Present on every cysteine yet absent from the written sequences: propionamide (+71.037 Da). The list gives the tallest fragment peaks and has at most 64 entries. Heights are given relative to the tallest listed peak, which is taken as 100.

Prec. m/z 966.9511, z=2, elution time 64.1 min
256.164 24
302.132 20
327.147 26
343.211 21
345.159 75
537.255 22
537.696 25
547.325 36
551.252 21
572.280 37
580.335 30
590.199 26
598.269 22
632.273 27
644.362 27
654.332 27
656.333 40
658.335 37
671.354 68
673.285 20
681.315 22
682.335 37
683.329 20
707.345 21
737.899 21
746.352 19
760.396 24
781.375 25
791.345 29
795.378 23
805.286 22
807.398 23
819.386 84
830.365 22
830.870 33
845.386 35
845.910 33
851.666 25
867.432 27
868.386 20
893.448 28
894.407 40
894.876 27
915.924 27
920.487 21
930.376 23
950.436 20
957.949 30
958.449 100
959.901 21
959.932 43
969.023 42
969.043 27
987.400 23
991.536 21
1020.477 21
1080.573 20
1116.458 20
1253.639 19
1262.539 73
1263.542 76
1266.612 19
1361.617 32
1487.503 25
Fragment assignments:
682.34,y5
819.39,y6 +H
1262.54,y10
1361.62,y11 +V
681.32,y11 2+
845.39,y14 2+ +TVQ
345.16,b3 +WGT
572.28,b5 +VQ
671.35,b6 +V
1116.46,y9-NH3
327.15,b3-H2O
654.33,b6-NH3
957.95,prec-H2O 2+
958.45,prec-NH3 2+
1263.54,y10 isotope
Peptide: WGTVQVENEAHCDFVK - low

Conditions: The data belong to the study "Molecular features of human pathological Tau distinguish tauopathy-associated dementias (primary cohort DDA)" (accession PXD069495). The sample originates from Homo sapiens. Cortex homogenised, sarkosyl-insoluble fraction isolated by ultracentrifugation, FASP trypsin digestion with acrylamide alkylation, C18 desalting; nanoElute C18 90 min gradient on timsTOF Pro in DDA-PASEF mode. Sample conditions: material: cerebral cortex; clinical group: chronic traumatic encephalopathy; extract: sarkosyl-insoluble fraction. Proteins were cut into peptides with trypsin. Instrument for these spectra: timsTOF Pro.